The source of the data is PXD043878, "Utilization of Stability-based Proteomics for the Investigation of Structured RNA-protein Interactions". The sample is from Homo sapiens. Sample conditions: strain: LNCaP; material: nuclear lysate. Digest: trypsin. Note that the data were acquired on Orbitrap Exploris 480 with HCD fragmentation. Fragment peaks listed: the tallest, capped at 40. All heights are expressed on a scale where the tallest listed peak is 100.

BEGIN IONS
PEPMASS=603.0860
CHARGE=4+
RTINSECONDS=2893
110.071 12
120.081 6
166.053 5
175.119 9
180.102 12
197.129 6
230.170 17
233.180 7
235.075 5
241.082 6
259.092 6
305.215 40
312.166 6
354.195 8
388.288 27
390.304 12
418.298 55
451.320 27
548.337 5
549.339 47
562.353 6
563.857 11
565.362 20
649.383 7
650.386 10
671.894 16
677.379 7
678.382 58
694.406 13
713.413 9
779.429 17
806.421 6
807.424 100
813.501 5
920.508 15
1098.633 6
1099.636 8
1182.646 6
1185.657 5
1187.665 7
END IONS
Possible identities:
* [TMTpro]-LMEEIM[Oxidation]SEK[TMTpro]ENK[TMTpro] (0.99)
PTMs: a TMTpro tag on the N-terminus, oxidation on M6, a TMTpro tag on K9 and a TMTpro tag on K12 | Formula: C85[13C]21H180N18[15N]6O33S2 | Mass error: +1.5 ppm | Share of listed intensity explained: 74% | Bonds covered: 10 of 11 | Protein: Probable ATP-dependent RNA helicase DDX5 (DDX5, P17844) | Protein positions: 332-343 | Organism: Homo sapiens | Observed mass: 2408.315 Da
Peak identities: {"235.075": "int M[Oxidation]S", "241.082": "int EE-18", "259.092": "int EE", "305.215": "tag ion", "390.304": "a1", "418.298": "b1", "451.320": "y1", "548.337": "y2-17", "549.339": "b2", "562.353": "int EK[TMTpro]", "563.857": "y4(2+)", "565.362": "y2", "649.383": "int SEK[TMTpro]", "650.386": "a3", "671.894": "y6(2+)", "677.379": "y3-17", "678.382": "b3", "694.406": "y3", "779.429": "a4", "807.424": "b4", "920.508": "b5"}